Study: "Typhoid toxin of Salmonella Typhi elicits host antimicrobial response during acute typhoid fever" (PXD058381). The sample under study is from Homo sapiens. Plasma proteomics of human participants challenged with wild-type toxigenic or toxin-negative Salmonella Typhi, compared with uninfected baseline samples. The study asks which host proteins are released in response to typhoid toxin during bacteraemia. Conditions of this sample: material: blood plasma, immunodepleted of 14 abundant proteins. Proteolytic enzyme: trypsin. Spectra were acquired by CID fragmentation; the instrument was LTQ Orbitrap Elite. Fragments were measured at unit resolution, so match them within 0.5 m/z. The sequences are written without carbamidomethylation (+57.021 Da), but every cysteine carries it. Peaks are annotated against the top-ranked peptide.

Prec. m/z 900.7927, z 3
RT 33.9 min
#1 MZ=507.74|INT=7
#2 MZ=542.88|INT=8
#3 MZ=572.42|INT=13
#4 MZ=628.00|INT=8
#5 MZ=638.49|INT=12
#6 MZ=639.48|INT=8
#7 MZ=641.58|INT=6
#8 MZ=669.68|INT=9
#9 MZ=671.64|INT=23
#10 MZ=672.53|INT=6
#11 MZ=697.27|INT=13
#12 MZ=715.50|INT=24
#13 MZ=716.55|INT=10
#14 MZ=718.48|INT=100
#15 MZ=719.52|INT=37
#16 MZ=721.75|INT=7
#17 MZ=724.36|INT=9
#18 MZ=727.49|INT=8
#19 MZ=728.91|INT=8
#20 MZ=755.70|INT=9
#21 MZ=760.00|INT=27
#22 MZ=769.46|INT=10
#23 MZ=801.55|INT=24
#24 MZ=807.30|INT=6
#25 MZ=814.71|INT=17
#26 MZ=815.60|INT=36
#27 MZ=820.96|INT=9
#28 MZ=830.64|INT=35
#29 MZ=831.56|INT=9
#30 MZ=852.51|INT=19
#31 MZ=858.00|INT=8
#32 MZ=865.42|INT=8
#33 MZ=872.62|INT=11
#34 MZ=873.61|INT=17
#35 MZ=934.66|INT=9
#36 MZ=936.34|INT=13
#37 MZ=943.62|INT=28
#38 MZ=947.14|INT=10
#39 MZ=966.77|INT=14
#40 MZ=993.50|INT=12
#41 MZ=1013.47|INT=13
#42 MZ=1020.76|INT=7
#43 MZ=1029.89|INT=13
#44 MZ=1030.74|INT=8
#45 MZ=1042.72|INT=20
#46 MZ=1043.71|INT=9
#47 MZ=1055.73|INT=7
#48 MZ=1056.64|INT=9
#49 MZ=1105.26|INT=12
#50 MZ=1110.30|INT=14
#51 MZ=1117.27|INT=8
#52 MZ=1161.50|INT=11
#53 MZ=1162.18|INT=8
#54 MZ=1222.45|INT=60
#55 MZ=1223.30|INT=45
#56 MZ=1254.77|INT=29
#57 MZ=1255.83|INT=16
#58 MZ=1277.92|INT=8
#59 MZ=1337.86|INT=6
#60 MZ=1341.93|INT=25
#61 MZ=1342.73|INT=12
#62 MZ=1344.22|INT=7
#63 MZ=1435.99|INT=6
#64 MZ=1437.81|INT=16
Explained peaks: y5 572.42, y9 943.62, y10 +V 1042.72, y12 +PD 1254.77, y12^2+ 628.00, y13 +S 1341.93, y13^2+ 671.64, y15^2+ +CK 815.60, y19^2+ 1029.89, y22^2+ +PKC 1222.45, y23^3+ +K 858.00, b16^2+ 936.34, y6-18 641.58, y19-18^2+ 1020.76, b14-18^2+ 820.96, y10 iso1 1043.71, y12 iso1 1255.83
What it could be:
- EKPKCVEISCKSPDVINGSPISQK (probable, 90%)
Modifications: only the fixed ones | Calculated monoisotopic mass: 2699.3622 Da | Explained intensity: 32% | Bond coverage: 10 of 23 | Protein match: Complement factor H (CFH, P08603) | Organism: Homo sapiens | Observed mass: 2699.356 Da